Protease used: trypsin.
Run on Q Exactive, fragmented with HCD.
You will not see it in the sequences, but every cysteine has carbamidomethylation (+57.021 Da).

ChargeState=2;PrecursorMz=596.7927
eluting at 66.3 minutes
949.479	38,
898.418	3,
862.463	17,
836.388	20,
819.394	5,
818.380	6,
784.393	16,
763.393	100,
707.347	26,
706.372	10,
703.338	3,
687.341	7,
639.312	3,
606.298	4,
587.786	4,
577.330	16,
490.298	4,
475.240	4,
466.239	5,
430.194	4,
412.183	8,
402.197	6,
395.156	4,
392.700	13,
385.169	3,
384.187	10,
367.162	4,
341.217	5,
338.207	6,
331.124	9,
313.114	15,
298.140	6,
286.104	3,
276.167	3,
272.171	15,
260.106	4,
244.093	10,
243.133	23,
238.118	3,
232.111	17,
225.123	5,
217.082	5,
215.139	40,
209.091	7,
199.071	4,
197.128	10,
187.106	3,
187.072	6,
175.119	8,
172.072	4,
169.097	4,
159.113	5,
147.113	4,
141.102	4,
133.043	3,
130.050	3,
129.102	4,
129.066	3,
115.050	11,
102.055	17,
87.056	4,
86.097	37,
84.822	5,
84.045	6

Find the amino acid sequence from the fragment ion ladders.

The precursor's neutral mass is 1191.571 Da, given m/z 596.7927 and charge 2+.

y series, reading in from the C-terminus, initial value water plus a proton (19.018):
y1 175.119: +156.101 = R
y2 276.167: +101.048 = T
y4 490.298: +214.131 = tentatively L/I + T, order unknown
y5 577.330: +87.032 = S
y6 706.372: +129.042 = a mass that would fit E
y7 763.393: +57.021 = G
y8 862.463: +99.070 = V
Intact peptide (MH+) less the final y ion: 330.12 = a gap (residues unknown)

b series read N-terminus first; origin at a proton (1.007):
b? 115.050: +114.043 = a mass that would fit N, or G + G
b? 244.093: +129.043 = E
b? 331.124: +87.031 = S
b? 430.194: +99.070 = V

Putting the steps together: {114.043}ESVG{129.042}S{214.131}TR. This is not a full sequence.

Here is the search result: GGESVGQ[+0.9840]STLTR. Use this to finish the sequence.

Gap 114.043 -> GG (114.043)
Gap 129.042 -> Q[+0.9840] (129.043)
Gap 214.131 -> TL (214.132)
Calculated mass 1191.573 Da; observed 1191.571 Da.

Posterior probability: 0.99
Fragment matches: 84.045 E-18 immonium; 86.097 L/I immonium; 87.056 a2; 102.055 E immonium; 115.050 b2; 159.113 int(SV-28); 169.097 int(SV-18); 175.119 y1; 187.072 int(GE); 187.106 int(SV); 197.128 int(TL-18); 199.071 int(ES-18); 215.139 int(TL); 217.082 int(ES); 244.093 b3; 276.167 y2; 313.114 b4-18; 331.124 b4; 402.197 a5; 412.183 b5-18; 430.194 b5; 490.298 y4; 577.330 y5; 587.786 precursor-18(2+); 706.372 y6; 763.393 y7; 862.463 y8